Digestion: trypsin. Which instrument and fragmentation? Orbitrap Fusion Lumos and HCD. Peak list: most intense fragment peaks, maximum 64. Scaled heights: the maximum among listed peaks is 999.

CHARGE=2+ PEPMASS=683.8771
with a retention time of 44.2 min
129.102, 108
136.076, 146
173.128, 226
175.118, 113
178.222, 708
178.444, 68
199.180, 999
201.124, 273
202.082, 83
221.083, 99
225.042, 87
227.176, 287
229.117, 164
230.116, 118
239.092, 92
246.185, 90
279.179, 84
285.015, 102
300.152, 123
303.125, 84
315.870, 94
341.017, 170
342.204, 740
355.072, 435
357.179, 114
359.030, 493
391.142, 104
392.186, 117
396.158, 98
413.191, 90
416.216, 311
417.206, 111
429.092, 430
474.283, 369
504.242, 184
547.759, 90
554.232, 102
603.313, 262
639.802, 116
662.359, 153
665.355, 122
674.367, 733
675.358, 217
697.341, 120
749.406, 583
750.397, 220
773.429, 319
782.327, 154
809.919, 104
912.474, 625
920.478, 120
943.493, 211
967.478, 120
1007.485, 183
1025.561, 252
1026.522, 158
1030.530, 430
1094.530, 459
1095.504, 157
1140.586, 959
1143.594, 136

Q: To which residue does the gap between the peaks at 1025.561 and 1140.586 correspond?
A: Observed difference: 115.025. Matching residue: aspartate (D). Residue mass: 115.027.

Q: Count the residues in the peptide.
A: 12 residues.

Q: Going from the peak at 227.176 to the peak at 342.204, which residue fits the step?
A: A gap of 115.028 fits aspartate (D), residue mass 115.027.

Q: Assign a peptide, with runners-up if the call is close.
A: LIDLYSSTDIVK 99%

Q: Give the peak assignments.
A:
y(1)-H2O 129.102
Imm-Y 136.076
a(2) 199.180
b(2) 227.176
y(2) 246.185
b(3) 342.204
int. DLY 392.186
y(4) 474.283
prec-NH3++ 675.358
y(7) 749.406
y(8) 912.474
y(9) 1025.561
y(10) 1140.586

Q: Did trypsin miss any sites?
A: No missed sites.

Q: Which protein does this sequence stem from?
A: Uncharacterized protein (I4F81_006327, A0ACC3C1P2, Pyropia yezoensis), residues 83 to 94.